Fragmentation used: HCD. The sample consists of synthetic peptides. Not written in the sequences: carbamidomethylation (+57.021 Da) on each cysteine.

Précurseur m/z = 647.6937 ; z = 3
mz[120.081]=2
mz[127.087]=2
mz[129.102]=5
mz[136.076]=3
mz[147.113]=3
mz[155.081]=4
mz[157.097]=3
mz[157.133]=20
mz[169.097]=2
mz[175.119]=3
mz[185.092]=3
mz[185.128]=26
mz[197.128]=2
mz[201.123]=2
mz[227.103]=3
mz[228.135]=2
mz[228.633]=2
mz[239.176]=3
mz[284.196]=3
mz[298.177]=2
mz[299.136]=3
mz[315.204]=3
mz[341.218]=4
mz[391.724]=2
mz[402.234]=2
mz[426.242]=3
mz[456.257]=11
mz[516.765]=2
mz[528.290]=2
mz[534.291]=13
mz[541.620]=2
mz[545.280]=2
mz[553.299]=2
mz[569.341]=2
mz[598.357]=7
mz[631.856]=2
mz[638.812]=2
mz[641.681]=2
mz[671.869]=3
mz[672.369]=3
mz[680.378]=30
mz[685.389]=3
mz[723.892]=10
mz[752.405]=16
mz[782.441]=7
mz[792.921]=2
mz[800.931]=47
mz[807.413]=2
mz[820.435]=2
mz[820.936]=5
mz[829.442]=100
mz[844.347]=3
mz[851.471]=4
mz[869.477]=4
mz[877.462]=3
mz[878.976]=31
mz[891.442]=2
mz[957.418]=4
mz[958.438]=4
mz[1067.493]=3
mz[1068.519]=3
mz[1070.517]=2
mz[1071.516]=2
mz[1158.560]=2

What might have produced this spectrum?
{"ALVGPGSPPRSAPGQLPSPR": "near certain"}

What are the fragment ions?
internal GP-CO: 127.087
internal VG-CO: 129.102
internal GP: 155.081
internal VG: 157.097
a(2): 157.133
internal AP: 169.097
y(1): 175.119
internal SP: 185.092
b(2): 185.128
y(4)++: 228.633
b(3): 284.196
internal LPS: 298.177
internal GPGS: 299.136
b(4): 341.218
y(8)++: 426.242
y(4): 456.257
y(17)+++: 553.299
y(5): 569.341
y(12)++: 631.856
y(13)-NH3++: 671.869
y(13)-NH3++ isotope: 672.369
y(13)++: 680.378
y(14)++: 723.892
y(15)++: 752.405
y(16)++: 800.931
y(17)-H2O++: 820.435
y(17)-NH3++: 820.936
y(17)++: 829.442
y(8): 851.471
y(18)++: 878.976